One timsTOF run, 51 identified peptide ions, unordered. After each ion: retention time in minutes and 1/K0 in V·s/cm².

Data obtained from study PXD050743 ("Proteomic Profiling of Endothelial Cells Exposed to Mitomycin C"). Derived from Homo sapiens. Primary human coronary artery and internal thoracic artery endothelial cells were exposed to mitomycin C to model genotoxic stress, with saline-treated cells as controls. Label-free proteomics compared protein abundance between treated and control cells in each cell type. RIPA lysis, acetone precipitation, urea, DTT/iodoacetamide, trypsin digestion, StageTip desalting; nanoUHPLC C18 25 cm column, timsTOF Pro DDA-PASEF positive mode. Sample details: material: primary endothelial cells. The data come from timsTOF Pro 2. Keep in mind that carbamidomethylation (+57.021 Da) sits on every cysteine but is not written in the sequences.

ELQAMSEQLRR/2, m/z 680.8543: 16.0 min, 1/K0 0.987
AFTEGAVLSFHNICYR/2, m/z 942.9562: 41.1 min, 1/K0 1.219
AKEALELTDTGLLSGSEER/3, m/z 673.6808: 35.8 min, 1/K0 0.956
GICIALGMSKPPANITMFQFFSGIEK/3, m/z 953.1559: 61.4 min, 1/K0 1.142
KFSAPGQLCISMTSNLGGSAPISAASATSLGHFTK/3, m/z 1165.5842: 50.2 min, 1/K0 1.343
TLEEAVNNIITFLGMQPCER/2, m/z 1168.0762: 63.4 min, 1/K0 1.259
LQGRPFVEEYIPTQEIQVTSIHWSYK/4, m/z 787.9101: 52.7 min, 1/K0 0.989
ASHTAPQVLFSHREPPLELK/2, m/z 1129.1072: 29.9 min, 1/K0 1.349
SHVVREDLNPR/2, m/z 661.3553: 8.2 min, 1/K0 0.977
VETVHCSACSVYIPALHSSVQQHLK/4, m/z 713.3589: 29.2 min, 1/K0 0.947
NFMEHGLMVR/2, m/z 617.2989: 25.1 min, 1/K0 0.918
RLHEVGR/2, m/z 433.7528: 5.2 min, 1/K0 0.781
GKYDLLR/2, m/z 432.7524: 14.8 min, 1/K0 0.785
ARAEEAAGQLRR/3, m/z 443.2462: 6.9 min, 1/K0 0.768
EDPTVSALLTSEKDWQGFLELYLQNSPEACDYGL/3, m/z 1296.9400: 64.0 min, 1/K0 1.154
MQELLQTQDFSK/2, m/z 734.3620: 29.9 min, 1/K0 0.987
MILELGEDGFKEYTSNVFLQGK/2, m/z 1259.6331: 56.0 min, 1/K0 1.414
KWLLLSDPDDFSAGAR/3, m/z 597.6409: 47.0 min, 1/K0 0.820
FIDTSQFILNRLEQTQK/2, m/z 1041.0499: 49.7 min, 1/K0 1.285
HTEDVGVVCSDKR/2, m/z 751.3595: 7.8 min, 1/K0 1.035
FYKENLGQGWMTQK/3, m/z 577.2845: 26.7 min, 1/K0 0.809
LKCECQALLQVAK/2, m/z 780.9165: 22.7 min, 1/K0 1.071
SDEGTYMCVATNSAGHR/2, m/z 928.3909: 15.6 min, 1/K0 1.173
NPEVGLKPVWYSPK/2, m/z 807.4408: 32.8 min, 1/K0 1.107
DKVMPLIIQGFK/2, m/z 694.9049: 46.0 min, 1/K0 0.973
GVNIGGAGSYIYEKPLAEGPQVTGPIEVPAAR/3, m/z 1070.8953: 49.1 min, 1/K0 1.028
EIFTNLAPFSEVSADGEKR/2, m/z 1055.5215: 46.5 min, 1/K0 1.187
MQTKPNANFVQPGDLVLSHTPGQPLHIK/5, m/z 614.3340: 40.0 min, 1/K0 0.893
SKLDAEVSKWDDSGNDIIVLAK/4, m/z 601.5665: 41.6 min, 1/K0 0.872
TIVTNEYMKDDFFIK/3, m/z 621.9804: 43.5 min, 1/K0 0.921
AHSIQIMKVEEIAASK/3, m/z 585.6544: 26.7 min, 1/K0 0.848
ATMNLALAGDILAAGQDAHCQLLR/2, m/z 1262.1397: 57.1 min, 1/K0 1.499
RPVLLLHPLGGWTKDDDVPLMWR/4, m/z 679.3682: 53.8 min, 1/K0 0.947
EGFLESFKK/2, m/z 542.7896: 24.6 min, 1/K0 0.853
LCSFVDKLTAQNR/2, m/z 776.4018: 27.5 min, 1/K0 1.026
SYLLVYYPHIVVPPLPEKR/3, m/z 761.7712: 53.7 min, 1/K0 0.969
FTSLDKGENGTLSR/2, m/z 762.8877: 13.9 min, 1/K0 1.022
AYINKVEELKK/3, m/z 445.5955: 12.9 min, 1/K0 0.726
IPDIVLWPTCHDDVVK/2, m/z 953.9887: 50.5 min, 1/K0 1.168
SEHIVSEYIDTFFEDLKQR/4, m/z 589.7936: 58.8 min, 1/K0 0.834
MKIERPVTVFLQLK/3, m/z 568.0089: 41.3 min, 1/K0 0.861
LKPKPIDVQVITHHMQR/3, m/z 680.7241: 21.2 min, 1/K0 0.964
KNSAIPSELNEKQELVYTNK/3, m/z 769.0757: 22.1 min, 1/K0 0.965
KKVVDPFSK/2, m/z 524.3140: 10.5 min, 1/K0 0.849
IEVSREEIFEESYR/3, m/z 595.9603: 28.6 min, 1/K0 0.836
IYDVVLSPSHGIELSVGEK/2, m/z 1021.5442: 46.1 min, 1/K0 1.209
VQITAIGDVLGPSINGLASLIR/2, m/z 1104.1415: 63.2 min, 1/K0 1.269
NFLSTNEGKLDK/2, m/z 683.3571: 17.7 min, 1/K0 0.989
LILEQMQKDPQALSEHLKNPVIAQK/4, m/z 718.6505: 38.9 min, 1/K0 0.905
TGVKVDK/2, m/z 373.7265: 5.7 min, 1/K0 0.723
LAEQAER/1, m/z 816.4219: 6.2 min, 1/K0 1.041